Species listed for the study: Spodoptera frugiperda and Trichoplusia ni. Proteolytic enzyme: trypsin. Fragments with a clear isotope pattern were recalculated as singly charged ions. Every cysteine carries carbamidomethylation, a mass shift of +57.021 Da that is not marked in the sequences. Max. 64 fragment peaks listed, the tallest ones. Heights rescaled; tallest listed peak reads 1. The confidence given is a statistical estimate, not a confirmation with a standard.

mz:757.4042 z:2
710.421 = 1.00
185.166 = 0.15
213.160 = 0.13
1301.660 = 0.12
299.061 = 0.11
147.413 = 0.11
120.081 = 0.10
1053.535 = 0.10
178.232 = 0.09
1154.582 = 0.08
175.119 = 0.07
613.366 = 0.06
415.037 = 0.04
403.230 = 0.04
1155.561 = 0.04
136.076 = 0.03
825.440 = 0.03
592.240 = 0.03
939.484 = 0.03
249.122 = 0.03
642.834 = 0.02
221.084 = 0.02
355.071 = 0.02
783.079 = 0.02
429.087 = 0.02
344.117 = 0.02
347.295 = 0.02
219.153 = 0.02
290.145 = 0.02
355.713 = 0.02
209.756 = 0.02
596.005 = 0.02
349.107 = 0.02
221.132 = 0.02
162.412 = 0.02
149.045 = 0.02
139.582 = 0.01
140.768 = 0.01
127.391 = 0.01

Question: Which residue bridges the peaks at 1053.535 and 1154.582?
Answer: gap=101.047; residue=threonine (T); residue mass=101.048

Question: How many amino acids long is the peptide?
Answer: Its length is 13 residues.

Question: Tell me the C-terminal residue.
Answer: R = arginine.

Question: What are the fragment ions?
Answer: 710.421 y6, 185.166 a2, 213.160 b2, 1301.660 y11, 120.081 immonium F, 1053.535 y9, 1154.582 y10, 175.119 y1, 613.366 y5, 403.230 y3, 825.440 y7, 939.484 y8, 249.122 internal FT, 344.117 internal NND, 290.145 y2, 355.713 y6++

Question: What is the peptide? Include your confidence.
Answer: LVFTNNDPPILDR
Assignment confidence: firm

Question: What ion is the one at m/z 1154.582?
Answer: Peak at m/z 1154.582, assigned y10: the last 10 residues (TNNDPPILDR), charge 1+.

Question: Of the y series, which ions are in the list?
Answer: y1, y2, y3, y5, y6, y7, y8, y9, y10 and y11.